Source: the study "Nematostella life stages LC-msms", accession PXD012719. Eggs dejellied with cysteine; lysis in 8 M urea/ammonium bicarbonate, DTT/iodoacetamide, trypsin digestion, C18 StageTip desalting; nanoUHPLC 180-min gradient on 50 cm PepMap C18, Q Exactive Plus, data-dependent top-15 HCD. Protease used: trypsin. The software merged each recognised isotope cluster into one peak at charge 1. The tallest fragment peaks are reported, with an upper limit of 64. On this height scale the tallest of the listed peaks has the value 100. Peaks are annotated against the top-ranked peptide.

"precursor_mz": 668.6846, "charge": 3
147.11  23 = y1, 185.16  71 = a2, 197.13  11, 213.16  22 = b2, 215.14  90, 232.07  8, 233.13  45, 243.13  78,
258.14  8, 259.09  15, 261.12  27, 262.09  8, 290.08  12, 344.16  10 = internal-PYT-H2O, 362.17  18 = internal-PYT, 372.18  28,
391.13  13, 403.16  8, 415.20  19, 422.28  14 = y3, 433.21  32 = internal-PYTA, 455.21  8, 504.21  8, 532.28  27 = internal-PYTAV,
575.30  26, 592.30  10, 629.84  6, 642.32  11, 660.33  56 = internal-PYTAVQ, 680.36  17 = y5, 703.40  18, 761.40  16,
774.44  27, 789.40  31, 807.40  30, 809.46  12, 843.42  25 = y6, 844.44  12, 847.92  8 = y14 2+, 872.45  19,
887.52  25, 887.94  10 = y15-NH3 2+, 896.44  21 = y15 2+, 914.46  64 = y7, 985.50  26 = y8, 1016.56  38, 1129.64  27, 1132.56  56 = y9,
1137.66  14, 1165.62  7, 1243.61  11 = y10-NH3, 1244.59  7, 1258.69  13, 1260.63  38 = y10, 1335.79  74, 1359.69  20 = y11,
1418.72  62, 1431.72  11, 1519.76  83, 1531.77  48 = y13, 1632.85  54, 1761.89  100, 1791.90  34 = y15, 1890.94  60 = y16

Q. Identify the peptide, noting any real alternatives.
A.
#1 IVPYTAVQFAAYEEFKK - 99%

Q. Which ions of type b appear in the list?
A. b2.